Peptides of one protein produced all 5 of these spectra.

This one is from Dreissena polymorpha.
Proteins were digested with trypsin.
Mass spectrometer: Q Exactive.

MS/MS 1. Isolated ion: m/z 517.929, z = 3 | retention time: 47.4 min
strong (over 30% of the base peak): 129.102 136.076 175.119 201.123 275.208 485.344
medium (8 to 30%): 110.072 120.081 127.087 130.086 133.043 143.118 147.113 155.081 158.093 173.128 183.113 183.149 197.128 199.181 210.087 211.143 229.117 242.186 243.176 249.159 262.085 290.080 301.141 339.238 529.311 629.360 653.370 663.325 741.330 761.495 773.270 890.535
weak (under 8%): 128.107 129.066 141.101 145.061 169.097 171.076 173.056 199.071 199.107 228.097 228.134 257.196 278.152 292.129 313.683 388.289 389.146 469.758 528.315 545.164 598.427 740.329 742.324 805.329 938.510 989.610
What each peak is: y1 +K (147.113); y2 +K (275.208); y3 +I (388.289); y4 +P (485.344); y4²⁺ (243.176); y5 +I (598.427); y6 +Y (761.495); y7 +E (890.535); y8 +V (989.610); b2 +DG (173.056); y1-H2O (129.102); y1-NH3 (130.086); y2-H2O (257.196); b5-H2O (545.164); b7-H2O (773.270); a2 (145.061); int(PIK) (339.238); int(C(+57.02)EV) (389.146); Imm-C(cam) (133.043); Imm-Y (136.076)
Possible peptides: {"DGTC(+57.02)EVEYIPIKK": 0.99}

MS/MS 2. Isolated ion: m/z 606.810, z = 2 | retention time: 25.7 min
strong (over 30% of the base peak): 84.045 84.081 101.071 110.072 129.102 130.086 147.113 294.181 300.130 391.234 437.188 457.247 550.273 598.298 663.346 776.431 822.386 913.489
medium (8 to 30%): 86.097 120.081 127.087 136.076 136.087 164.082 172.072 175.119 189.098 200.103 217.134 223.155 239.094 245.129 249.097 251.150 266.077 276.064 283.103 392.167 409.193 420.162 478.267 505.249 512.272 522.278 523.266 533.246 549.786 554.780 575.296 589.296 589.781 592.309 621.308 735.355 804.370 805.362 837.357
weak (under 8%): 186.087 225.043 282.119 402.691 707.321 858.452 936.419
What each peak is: y1 +K (147.113); y2 +F (294.181); y3 +P (391.234); y4 +S (478.267); y5 +N (592.309); y6 +A (663.346); y7 +I (776.431); y8 +H (913.489); y8²⁺ (457.247); y10²⁺ +GQ (549.786); b2 +NG (172.072); b3 +Q (300.130); b4 +H (437.188); b5 +I (550.273); b6 +A (621.308); b7 +N (735.355); b8 +S (822.386); y1-H2O (129.102); y1-NH3 (130.086); y9-H2O²⁺ (512.272); b3-H2O (282.119); b3-NH3 (283.103); b4-NH3 (420.162); b5-NH3 (533.246); b8-H2O (804.370); b8-NH3 (805.362); b8-H2O²⁺ (402.691); a4 (409.193); a5 (522.278); parent-NH3²⁺ (598.298); int(GQ) (186.087); int(PF-CO) (217.134); int(HI-CO) (223.155); int(PF) (245.129); int(HI) (251.150); Imm-Q-NH3 (84.045); Imm-K-NH3 (84.081); Imm-L/I (86.097); Imm-Q (101.071); Imm-H (110.072); Imm-F (120.081)
Possible peptides: {"NGQHIANSPFK": 0.99}

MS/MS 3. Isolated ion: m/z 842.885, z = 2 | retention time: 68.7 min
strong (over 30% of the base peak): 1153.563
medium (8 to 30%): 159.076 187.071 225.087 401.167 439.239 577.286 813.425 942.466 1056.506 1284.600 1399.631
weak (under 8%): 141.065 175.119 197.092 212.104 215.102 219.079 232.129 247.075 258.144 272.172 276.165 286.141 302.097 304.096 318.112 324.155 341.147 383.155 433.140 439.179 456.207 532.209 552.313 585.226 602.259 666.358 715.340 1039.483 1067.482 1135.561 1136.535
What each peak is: y1 +R (175.119); y2 +T (276.165); y4 +IY (552.313); y5 +N (666.358); y6 +F (813.425); y7 +E (942.466); y8 +N (1056.506); y9 +P (1153.563); y9²⁺ (577.286); y10 +M (1284.600); y11 +D (1399.631); b2 +GE (187.071); b3 +V (286.141); b4 +D (401.167); b5 +M (532.209); y8-NH3 (1039.483); y9-H2O (1135.561); y9-NH3 (1136.535); b4-H2O (383.155); a2 (159.076); a3 (258.144); int(PN) (212.104); int(VD) (215.102); int(DM-CO) (219.079); int(DM) (247.075); int(PNE) (341.147); int(PNEFN) (602.259); int(PNEFNI) (715.340)
Possible peptides: {"GEVDMPNEFNIYTR": 0.99}

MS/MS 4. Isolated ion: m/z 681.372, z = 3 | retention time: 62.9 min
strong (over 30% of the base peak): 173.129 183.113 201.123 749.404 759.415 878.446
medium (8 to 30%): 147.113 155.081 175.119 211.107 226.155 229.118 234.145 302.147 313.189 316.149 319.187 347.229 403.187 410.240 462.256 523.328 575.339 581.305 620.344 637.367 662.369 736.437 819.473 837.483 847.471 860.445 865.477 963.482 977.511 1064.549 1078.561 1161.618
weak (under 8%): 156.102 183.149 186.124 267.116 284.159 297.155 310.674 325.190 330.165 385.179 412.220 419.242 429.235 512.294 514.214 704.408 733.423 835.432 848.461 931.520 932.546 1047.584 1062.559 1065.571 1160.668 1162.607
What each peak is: y1 +K (147.113); y2 +S (234.145); y3 +L (347.229); y4 +D (462.256); y5 +I (575.339); y6 +S (662.369); y7 +S (749.404); y8 +E (878.446); y9 +V (977.511); y10 +T (1078.561); b2 +EV (229.118); b8 (865.477); b2-H2O (211.107); b6-H2O (620.344); b6-H2O²⁺ (310.674); b7-H2O (733.423); b8-H2O (847.471); b10-H2O (1047.584); a2 (201.123); a8 (837.483); int(PK) (226.155); int(PKS) (313.189); int(VES) (316.149); int(PIN) (325.190); int(TVE) (330.165); int(PKSP) (410.240); int(SPIN) (412.220); int(VTVE) (429.235); int(PKSPIN) (637.367)
Possible peptides: {"EVPKSPINVTVESSIDLSK": 0.99}
Probably co-isolated: STIVQIDSTPFR (2+), giving y1 (175.119); y3 (419.242); y7 (835.432); y8 (963.482); y9 (1062.559)

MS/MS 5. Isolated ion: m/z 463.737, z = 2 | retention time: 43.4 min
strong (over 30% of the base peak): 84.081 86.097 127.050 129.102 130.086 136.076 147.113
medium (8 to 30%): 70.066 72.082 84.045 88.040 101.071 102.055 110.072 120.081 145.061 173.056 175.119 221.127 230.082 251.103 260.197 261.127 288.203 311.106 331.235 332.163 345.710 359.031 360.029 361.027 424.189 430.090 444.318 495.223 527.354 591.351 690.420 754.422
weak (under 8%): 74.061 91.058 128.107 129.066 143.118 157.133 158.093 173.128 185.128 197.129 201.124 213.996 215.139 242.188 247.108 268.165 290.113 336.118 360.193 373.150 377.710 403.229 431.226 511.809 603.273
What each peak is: y1 +K (147.113); y2 +I (260.197); y3 +A (331.235); y4 +L (444.318); y5 +M(+15.99) (591.351); y6 +Y (754.422); y6²⁺ (377.710); b2 +GD (173.056); b3 +Y (336.118); y1-H2O (129.102); y1-NH3 (130.086); y2-H2O (242.188); y5-CH4SO (527.354); y6-CH4SO (690.420); y6-CH4SO²⁺ (345.710); a2 (145.061); int(LA-CO) (157.133); int(LA) (185.128); int(M(+15.99)L) (261.127); int(YM(+15.99)) (311.106); int(M(+15.99)LA) (332.163); int(YM(+15.99)L) (424.189); Imm-K-NH3 (84.081); Imm-L/I (86.097); Imm-D (88.040); Imm-Y (136.076)
Possible peptides: {"GDYM(+15.99)LAIK": 0.99}

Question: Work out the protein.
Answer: Uncharacterized protein (DPMN_118122, A0A9D4JN80).